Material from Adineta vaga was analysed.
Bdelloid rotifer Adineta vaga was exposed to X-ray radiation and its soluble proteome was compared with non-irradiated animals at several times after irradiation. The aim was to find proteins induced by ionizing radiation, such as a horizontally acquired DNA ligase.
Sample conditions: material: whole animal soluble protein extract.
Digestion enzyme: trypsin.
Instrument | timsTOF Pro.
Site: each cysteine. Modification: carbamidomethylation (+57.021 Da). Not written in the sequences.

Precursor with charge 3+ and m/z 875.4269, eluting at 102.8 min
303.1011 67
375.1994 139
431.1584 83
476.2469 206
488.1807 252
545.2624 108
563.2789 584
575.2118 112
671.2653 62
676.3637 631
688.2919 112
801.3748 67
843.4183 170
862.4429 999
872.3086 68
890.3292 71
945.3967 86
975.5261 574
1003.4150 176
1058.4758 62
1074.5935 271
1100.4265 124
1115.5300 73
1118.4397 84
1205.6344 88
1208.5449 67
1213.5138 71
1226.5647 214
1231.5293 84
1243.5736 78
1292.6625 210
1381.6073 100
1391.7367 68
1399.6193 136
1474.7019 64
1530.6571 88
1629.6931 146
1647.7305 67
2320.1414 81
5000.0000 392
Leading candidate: MEQTTSNNLDVVSMVIWLSTGNGK
Confidence: 90%
Mods: none | Bonds covered: 10 of 23 | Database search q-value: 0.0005 | Protein match: Uncharacterized protein (XAT740_LOCUS56958, A0A816FH24) | Observed mass: 2623.259 Da | Order taken from the database: M1-V11, G21-K24
Peak assignments: 375.1994 = y4, 476.2469 = y5, 563.2789 = y6, 676.3637 = y7, 862.4429 = y8, 975.5261 = y9, 1074.5935 = y10, 1205.6344 = y11, 1292.6625 = y12, 1391.7367 = y13